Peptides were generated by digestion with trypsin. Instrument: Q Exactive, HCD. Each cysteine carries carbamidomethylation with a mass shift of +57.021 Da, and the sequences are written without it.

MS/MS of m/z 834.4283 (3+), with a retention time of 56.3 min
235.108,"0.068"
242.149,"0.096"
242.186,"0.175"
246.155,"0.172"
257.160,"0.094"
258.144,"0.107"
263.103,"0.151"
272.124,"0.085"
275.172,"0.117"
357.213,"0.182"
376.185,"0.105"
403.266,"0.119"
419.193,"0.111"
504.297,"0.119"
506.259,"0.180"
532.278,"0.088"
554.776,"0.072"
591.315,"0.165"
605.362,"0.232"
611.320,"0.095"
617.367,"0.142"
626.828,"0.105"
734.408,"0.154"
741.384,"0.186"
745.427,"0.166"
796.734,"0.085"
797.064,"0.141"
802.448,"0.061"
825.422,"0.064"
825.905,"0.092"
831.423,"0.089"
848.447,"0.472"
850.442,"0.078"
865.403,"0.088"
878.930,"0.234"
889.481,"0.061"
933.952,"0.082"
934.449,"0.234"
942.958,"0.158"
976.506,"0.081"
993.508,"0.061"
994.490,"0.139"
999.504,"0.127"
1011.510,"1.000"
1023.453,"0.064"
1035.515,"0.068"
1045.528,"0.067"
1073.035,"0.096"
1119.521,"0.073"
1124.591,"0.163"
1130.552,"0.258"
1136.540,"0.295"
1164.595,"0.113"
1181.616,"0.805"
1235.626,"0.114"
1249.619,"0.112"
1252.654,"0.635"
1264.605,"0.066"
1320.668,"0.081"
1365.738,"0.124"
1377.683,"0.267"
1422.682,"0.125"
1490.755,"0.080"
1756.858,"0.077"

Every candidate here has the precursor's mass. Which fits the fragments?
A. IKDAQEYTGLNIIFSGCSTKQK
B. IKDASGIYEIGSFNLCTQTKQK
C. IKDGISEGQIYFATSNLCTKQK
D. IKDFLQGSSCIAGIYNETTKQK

D
Ion types: b and y; matched: 8 for A, 9 for B, 7 for C and 30 for D.

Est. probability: 99%
Interpreted peaks: 235.108 internal DF-28, 242.149 internal LQ, 242.186 b2, 257.160 y2-18, 258.144 y2-17, 263.103 internal DF, 275.172 y2, 357.213 b3, 376.185 internal DFL, 403.266 y3, 506.259 y8^2+, 591.315 y10^2+, 605.362 y5, 617.367 b5, 626.828 y11^2+, 734.408 y6, 745.427 b6, 796.734 y21^3+, 797.064 y21^3+ isotope, 802.448 b7, 831.423 y7-17, 848.447 y7, 878.930 y16^2+, 889.481 b8, 933.952 y17-18^2+, 934.449 y17-17^2+, 942.958 y17^2+, 976.506 b9, 993.508 y8-18, 994.490 y8-17, 1011.510 y8, 1073.035 y19^2+, 1119.521 b10-17, 1124.591 y9, 1130.552 y20^2+, 1136.540 b10, 1164.595 y10-17, 1181.616 y10, 1235.626 y11-17, 1249.619 b11, 1252.654 y11, 1320.668 b12, 1365.738 y12, 1377.683 b13, 1490.755 b14, 1756.858 y16